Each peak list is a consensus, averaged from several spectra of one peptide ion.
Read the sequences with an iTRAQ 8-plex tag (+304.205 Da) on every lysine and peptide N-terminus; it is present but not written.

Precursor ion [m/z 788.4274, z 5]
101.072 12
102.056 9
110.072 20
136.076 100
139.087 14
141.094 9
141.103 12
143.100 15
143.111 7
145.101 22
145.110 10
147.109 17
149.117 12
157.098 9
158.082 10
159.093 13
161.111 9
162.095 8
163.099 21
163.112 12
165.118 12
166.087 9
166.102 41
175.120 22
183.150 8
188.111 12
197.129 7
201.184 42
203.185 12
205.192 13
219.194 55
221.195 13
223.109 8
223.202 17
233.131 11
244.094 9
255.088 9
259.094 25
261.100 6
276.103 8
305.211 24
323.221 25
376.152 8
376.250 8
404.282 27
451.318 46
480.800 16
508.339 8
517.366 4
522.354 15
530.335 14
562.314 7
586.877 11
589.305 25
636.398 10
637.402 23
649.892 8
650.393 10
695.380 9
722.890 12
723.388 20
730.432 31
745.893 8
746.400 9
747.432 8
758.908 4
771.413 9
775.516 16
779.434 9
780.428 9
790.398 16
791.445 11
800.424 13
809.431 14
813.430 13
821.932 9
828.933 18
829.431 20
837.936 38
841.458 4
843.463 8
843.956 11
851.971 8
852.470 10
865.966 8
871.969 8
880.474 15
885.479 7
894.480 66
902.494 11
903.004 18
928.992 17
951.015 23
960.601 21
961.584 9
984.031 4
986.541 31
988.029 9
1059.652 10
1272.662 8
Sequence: VLENAEGDRTTPSIIAYTQDGETLVGQPAKR
Probability correct: 99%
Not ruled out: none found
Modifications: only the fixed ones
Monoisotopic mass: 3937.1006 Da
Matched intensity: 41%
From protein: Chaperone protein DnaK (dnaK, P0A6Y8)
Location: 26-56
Taxon: Escherichia coli
Order not fixed by the main ion series: E3-T11, P12-S13, Q19-D20, G21-E22, G26-Q27, P28-K30
Ion assignments: 101.072: immonium Q, 102.056: immonium E, 136.076: immonium Y, 175.120: y1+, 305.211: whole tag, 404.282: b1+, 480.800: y6++, 517.366: b2+, 530.335: y7++, 586.877: y8++, 637.402: y9++, 730.432: y11++, 745.893: b11++, 746.400: b11++ isotope, 775.516: y4+, 779.434: y12-NH3++, 828.933: b13-H2O++, 829.431: b13-NH3++, 837.936: b13++, 843.463: y13-NH3++, 843.956: y13-NH3++ isotope, 851.971: y13++, 852.470: y13++ isotope, 885.479: b14-H2O++, 894.480: b14++, 902.494: y14++, 903.004: y14++ isotope, 951.015: b15++, 960.601: y6+, 984.031: y15++, 986.541: b16++, 1059.652: y7+

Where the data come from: Organism(s): Escherichia coli. The method of fragmentation was HCD.